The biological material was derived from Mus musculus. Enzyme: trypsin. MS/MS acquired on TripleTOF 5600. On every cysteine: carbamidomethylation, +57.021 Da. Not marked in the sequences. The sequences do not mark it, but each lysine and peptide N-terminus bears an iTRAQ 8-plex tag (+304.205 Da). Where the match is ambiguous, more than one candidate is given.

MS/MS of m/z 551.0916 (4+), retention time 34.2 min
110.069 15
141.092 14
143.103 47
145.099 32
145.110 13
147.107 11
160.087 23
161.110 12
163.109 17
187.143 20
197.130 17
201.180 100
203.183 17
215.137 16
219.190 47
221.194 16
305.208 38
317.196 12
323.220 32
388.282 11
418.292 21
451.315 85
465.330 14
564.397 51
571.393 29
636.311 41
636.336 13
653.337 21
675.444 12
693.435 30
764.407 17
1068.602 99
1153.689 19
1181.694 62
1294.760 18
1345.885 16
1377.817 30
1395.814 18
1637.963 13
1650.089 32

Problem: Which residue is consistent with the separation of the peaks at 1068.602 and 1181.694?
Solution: Between the peaks lies a gap of 113.092, matching leucine or isoleucine (L/I), for which the residue mass is 113.084.

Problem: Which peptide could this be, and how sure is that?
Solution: SEDKILTIEIK [secure, 99%]

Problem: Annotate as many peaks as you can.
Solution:
  451.32 y1
  564.40 y2
  693.44 y3
  636.31 b3
  1068.60 b4
  1181.69 b5
  1294.76 b6
  1395.81 b7
  1637.96 b9
  675.44 y3-H2O
  1377.82 b7-H2O
  1153.69 a5
  305.21 tag ion

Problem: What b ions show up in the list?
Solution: b3, b4, b5, b6, b7 and b9.

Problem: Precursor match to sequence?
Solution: From the calculated m/z, 551.0934, an error of -3.3 ppm follows.

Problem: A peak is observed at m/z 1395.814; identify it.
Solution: You are looking at b7 at m/z 1395.814, which corresponds to the first 7 residues (SEDKILT), charge 1+.